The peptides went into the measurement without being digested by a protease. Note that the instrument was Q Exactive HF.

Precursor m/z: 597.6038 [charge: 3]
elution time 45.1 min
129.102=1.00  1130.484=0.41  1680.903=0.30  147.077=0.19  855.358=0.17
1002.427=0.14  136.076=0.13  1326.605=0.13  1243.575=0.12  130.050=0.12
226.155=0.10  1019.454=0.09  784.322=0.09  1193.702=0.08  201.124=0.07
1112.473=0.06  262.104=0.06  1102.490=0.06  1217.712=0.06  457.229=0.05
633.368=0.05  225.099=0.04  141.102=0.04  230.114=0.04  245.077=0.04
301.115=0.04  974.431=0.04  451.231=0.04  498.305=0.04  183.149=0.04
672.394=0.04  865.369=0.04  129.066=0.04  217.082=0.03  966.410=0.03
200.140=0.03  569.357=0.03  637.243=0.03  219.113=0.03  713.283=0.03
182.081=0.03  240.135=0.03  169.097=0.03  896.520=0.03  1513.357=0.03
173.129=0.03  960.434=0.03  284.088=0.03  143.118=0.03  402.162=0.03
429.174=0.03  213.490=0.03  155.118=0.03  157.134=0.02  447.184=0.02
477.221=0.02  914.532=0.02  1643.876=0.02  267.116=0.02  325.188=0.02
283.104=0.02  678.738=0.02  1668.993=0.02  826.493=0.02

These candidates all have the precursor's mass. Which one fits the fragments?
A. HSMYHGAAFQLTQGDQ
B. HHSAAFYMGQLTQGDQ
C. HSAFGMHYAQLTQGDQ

A: HSMYHGAAFQLTQGDQ.

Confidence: secure, 99%
Labelled peaks:
129.066	y1-H2O
130.050	y1-NH3
136.076	imm Y
147.077	y1
225.099	b2
245.077	y2-NH3
262.104	y2
301.115	y3-H2O
402.162	internal-TQGD
429.174	y4-H2O
447.184	y4
713.283	b6
784.322	b7
855.358	b8
974.431	a9
1002.427	b9
1102.490	a10
1112.473	b10-H2O
1130.484	b10
1243.575	b11
1326.605	b12-H2O